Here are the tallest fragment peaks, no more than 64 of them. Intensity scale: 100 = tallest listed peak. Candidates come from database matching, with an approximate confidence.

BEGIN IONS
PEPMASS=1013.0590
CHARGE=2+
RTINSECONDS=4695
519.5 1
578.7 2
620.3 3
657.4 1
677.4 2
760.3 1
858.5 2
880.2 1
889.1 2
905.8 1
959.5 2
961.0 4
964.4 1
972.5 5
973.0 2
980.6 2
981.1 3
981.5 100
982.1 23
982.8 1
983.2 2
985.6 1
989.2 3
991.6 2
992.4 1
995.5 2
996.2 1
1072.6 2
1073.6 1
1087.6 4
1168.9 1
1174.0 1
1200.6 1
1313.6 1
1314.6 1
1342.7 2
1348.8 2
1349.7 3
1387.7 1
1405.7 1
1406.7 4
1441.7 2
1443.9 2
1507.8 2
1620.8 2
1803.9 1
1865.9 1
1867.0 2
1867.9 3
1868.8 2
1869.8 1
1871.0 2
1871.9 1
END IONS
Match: [TMTpro]-TLTGPGQLQLSGM[Oxidation]VFR (confidence 0.90)
PTMs: a TMTpro tag on the N-terminus and oxidation on M13; Molecular formula: C83[13C]7H150N22[15N]2O26S; Theoretical neutral mass: 2024.1049 Da; Precursor mass error: -0.7 ppm; Explained intensity: 2%; Bonds covered: 2 of 15; Taxon: Streptomyces formicae; Neutral mass: 2024.103 Da; Order not shown by the fragments: T1-T3, G4-Q7, L8-R16
Peak labels: b3 at 620.3, b7 at 959.5

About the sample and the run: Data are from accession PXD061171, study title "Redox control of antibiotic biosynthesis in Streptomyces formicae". The sample comes from Streptomyces formicae. Experimental condition: material: whole-cell biomass; medium: SFM agar; time: 5 days growth. Digestion of the proteins employed trypsin. MS/MS on Orbitrap Eclipse, fragmentation by CID. Expect fragment mass errors of up to 0.5 m/z.